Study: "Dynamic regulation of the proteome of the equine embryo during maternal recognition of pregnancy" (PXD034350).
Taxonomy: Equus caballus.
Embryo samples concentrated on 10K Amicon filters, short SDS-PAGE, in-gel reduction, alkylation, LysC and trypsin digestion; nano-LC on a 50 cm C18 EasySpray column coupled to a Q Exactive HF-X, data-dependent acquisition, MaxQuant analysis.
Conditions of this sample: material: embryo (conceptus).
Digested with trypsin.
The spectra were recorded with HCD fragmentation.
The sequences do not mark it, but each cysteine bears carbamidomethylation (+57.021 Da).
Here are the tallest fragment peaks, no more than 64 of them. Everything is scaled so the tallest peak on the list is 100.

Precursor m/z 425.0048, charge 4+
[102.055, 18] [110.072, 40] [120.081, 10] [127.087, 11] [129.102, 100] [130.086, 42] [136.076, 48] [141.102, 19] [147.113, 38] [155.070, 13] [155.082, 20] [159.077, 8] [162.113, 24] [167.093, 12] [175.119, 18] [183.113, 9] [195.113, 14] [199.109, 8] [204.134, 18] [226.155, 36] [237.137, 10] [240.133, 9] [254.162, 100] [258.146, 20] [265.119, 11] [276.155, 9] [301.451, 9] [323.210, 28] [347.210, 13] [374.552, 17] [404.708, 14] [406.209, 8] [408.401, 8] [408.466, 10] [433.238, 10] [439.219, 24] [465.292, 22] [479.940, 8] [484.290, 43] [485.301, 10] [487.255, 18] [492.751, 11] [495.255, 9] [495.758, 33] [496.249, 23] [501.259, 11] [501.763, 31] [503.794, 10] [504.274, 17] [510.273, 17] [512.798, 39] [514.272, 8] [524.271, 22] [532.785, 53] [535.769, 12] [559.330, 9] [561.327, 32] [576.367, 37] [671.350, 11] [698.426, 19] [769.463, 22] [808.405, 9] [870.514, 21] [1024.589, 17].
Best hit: RPPPKPGPTAGRPQLK
Conf.: almost certain
Also possible: none in contention
PTMs: none
Calculated monoisotopic mass: 1695.9897 Da
Mass error: +0.3 ppm
Intensity explained: 44%
Bonds covered: 10 of 15
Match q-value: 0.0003
From protein: Small ribosomal subunit protein uS12m (MRPS12, F7BBW5)
Position in protein: 44-59
Protein's organism: Equus caballus
Order taken from the database: R1-P2, P3-K5, G11-R12, P13-Q14
Peak identities:
[102.055, 18] [unknown] [110.072, 40] [unknown] [120.081, 10] [unknown] [127.087, 11] [unknown] [129.102, 100] [y1-18] [130.086, 42] [y1-17] [136.076, 48] [unknown] [141.102, 19] [unknown] [147.113, 38] [y1] [155.070, 13] [unknown] [155.082, 20] [unknown] [159.077, 8] [unknown] [162.113, 24] [unknown] [167.093, 12] [unknown] [175.119, 18] [unknown] [183.113, 9] [unknown] [195.113, 14] [unknown] [199.109, 8] [unknown] [204.134, 18] [unknown] [226.155, 36] [unknown] [237.137, 10] [b2-17] [240.133, 9] [unknown] [254.162, 100] [b2] [258.146, 20] [unknown] [265.119, 11] [unknown] [276.155, 9] [unknown] [301.451, 9] [unknown] [323.210, 28] [internal-PPK] [347.210, 13] [unknown] [374.552, 17] [y11^3] [404.708, 14] [unknown] [406.209, 8] [unknown] [408.401, 8] [unknown] [408.466, 10] [unknown] [433.238, 10] [unknown] [439.219, 24] [unknown] [465.292, 22] [unknown] [479.940, 8] [b14^3] [484.290, 43] [y9^2] [485.301, 10] [y4] [487.255, 18] [unknown] [492.751, 11] [unknown] [495.255, 9] [unknown] [495.758, 33] [unknown] [496.249, 23] [unknown] [501.259, 11] [unknown] [501.763, 31] [unknown] [503.794, 10] [y10-18^2] [504.274, 17] [unknown] [510.273, 17] [unknown] [512.798, 39] [y10^2] [514.272, 8] [unknown] [524.271, 22] [unknown] [532.785, 53] [unknown] [535.769, 12] [unknown] [559.330, 9] [b5-17] [561.327, 32] [y11^2] [576.367, 37] [b5] [671.350, 11] [unknown] [698.426, 19] [y6] [769.463, 22] [y7] [808.405, 9] [unknown] [870.514, 21] [y8] [1024.589, 17] [y10].